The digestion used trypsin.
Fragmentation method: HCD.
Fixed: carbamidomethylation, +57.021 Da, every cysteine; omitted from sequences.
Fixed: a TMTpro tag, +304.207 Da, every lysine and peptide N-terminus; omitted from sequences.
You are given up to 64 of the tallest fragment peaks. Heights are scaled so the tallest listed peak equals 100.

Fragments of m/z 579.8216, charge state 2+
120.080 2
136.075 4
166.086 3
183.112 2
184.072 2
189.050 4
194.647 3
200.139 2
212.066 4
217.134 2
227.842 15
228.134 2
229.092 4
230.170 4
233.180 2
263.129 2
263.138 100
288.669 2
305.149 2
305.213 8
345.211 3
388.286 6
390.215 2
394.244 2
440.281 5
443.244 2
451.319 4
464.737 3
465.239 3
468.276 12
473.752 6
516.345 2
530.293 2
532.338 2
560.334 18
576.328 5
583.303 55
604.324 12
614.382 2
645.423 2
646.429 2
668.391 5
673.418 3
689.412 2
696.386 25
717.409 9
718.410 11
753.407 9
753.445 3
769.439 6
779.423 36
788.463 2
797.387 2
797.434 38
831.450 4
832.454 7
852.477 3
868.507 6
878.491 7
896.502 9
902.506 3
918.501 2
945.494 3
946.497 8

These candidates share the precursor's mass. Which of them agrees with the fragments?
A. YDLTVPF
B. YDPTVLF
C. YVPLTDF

YDLTVPF, listed as A. Matching b and y ions: 7 for A, 4 for B and 2 for C.

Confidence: 98%
Peak assignments: 166.09: y1 | 263.14: y2 | 468.28: b1 | 583.30: b2 | 696.39: b3 | 797.43: b4 | 896.50: b5 | 779.42: b4-H2O | 878.49: b5-H2O | 440.28: a1 | 668.39: a3 | 769.44: a4 | 868.51: a5 | 120.08: immonium F | 136.08: immonium Y | 305.21: intact tag